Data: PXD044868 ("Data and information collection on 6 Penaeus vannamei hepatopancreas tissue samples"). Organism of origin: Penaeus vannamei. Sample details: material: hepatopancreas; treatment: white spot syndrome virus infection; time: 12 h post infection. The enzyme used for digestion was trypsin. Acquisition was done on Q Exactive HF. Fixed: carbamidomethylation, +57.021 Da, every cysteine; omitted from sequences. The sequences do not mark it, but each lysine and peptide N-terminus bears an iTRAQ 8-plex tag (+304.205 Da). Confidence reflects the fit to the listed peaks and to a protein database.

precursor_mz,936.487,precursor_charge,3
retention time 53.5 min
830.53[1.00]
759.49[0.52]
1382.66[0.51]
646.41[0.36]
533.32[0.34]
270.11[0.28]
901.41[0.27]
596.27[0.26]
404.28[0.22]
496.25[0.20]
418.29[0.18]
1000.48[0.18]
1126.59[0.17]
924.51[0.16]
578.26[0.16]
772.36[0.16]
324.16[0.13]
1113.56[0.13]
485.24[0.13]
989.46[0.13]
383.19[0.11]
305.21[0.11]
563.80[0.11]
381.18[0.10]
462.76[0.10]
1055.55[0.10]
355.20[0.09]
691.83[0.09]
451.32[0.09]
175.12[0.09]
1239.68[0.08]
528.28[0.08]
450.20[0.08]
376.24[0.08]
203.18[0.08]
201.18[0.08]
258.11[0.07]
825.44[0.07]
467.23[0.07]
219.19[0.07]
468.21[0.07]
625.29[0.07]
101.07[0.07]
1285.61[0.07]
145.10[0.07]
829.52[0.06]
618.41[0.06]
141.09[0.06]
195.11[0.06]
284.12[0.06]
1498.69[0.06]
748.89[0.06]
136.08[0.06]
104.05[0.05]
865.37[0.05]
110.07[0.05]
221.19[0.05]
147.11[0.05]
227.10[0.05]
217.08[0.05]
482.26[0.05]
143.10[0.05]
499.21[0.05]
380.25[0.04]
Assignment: VEILAPPEGSQPGDLVEFEGYTR - 99%
PTMs: only the fixed ones
Elemental formula: C119[13C]7H195N30[15N]O41
Monoisotopic mass: 2806.4332 Da
Bond coverage: 14 of 22
Protein: Putative aminoacyl tRNA synthase complex-interacting multifunctional protein 1 (C7M84_012270, A0A423SZE0)
Position in protein: 19-41
Precursor neutral mass: 2806.439 Da
Order not shown by the fragments: P6-Q11, G13-D14, G20-T22
Peak labels: 830.53 b5 | 759.49 b4 | 1382.66 y12 | 646.41 b3 | 533.32 b2 | 270.11 PGD internal | 901.41 y7 | 596.27 PPEGSQ internal | 404.28 b1 | 496.25 y4 | 1000.48 y8 | 772.36 y6 | 324.16 PPE internal | 1113.56 y9 | 989.46 y18++ | 383.19 PGDL internal | 691.83 y12++ | 175.12 y1 | 468.21 PPEGS internal | 625.29 y5 | 101.07 immonium Q | 1285.61 y11 | 618.41 a3 | 195.11 PP internal | 284.12 PEG internal | 136.08 immonium Y | 227.10 PE internal | 482.26 PGDLV internal | 499.21 PEGSQ internal